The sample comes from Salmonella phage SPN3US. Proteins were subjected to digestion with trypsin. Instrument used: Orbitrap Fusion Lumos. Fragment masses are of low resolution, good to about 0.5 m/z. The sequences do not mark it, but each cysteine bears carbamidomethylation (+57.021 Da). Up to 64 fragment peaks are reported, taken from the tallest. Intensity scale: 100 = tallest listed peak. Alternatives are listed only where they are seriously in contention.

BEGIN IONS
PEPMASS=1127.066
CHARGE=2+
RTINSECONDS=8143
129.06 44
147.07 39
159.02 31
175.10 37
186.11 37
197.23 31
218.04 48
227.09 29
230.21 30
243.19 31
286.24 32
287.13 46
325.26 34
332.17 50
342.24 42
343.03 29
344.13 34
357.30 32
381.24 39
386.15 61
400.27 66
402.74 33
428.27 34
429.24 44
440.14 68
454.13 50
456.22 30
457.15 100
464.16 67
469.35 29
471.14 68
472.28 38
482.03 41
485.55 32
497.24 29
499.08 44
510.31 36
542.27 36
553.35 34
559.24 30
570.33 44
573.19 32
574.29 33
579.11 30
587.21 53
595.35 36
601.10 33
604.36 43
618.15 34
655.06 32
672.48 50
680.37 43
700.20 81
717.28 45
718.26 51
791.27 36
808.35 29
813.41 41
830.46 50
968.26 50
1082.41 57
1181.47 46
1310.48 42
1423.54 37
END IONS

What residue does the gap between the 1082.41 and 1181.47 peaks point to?
They sit 99.06 apart, and that matches valine (V) (residue mass 99.07).

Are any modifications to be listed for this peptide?
No reportable modification.

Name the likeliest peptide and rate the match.
IDGNVAFILEVNCQTDFVAK [0.99]

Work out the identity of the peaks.
464.16,y4
400.27,b4
1082.41,y9
968.26,y8
830.46,b8
218.04,y2
1181.47,y10
717.28,b7
570.33,b6
499.08,b5
129.06,y1-H2O
680.37,y6
1310.48,y11
147.07,y1
1423.54,y12
286.24,b3
579.11,y5
808.35,y7

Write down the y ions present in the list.
y1, y2, y4, y5, y6, y7, y8, y9, y10, y11 and y12.

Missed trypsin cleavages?
None were missed.

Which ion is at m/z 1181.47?
The peak at m/z 1181.47 is the ion y10, which here means the last 10 residues (VNCQTDFVAK), charge 1+.